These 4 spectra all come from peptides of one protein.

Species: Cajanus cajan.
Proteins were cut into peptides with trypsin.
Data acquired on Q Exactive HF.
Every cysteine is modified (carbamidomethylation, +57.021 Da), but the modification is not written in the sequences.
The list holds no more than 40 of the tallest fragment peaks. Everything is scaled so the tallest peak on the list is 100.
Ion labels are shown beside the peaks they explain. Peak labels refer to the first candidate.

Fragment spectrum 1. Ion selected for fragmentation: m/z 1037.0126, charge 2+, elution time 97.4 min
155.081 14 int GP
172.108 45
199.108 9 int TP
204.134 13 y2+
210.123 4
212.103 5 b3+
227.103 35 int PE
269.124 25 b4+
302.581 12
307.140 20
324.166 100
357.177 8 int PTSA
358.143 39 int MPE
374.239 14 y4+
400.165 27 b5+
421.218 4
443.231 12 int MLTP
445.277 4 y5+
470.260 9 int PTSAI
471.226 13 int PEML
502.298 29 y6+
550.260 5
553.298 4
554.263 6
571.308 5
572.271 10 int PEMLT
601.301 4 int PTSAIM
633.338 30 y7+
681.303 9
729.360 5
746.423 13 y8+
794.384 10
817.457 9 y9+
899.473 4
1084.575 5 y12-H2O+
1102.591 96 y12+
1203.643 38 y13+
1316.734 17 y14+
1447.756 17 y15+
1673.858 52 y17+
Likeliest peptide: GGPGMPEMLTPTSAIMGAGLGK
Assignment confidence: 0.99

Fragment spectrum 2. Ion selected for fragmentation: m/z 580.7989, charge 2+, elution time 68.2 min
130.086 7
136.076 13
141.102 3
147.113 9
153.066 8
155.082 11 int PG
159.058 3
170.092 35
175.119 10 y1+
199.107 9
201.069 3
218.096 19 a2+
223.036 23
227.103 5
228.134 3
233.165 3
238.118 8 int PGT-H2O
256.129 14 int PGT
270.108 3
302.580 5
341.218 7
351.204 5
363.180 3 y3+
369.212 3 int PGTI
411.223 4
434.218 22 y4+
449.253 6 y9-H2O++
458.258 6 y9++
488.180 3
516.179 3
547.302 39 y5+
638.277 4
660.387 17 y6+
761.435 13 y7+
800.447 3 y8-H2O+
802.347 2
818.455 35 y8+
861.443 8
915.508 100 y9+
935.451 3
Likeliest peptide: NMPGTIIAMGR
Assignment confidence: 0.99

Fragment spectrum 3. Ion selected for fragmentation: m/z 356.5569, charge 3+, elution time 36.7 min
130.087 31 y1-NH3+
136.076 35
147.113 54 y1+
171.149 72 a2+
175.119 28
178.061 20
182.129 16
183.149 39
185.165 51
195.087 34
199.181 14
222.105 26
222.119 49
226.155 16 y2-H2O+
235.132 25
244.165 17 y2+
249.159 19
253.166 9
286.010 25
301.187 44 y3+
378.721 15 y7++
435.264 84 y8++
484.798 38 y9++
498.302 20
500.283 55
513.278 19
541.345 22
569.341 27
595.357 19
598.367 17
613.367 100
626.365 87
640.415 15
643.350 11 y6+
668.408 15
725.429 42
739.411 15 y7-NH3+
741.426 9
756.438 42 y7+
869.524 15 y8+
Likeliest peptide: VVIIRGEGPK
Assignment confidence: 0.99

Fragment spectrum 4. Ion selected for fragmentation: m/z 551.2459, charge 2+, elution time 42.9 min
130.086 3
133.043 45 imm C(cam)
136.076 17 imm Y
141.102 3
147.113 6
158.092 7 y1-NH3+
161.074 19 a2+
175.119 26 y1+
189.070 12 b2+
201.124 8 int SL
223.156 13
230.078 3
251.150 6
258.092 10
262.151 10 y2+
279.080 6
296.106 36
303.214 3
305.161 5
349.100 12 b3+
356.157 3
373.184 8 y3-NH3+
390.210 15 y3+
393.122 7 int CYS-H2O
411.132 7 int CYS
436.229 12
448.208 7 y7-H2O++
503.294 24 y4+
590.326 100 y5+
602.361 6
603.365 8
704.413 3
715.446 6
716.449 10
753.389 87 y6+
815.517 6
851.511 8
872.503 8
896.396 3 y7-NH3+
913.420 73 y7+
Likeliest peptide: GMCYSLQSR
Assignment confidence: 0.99

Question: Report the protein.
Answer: dihydroxy-acid dehydratase (KK1_005445, A0A151U0J0).

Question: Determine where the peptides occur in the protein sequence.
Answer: GMCYSLQSR (58-66), NMPGTIIAMGR (94-104), VVIIRGEGPK (399-408), GGPGMPEMLTPTSAIMGAGLGK (409-430).

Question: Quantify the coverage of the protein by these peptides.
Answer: 52 of 526 amino acid residues (10%).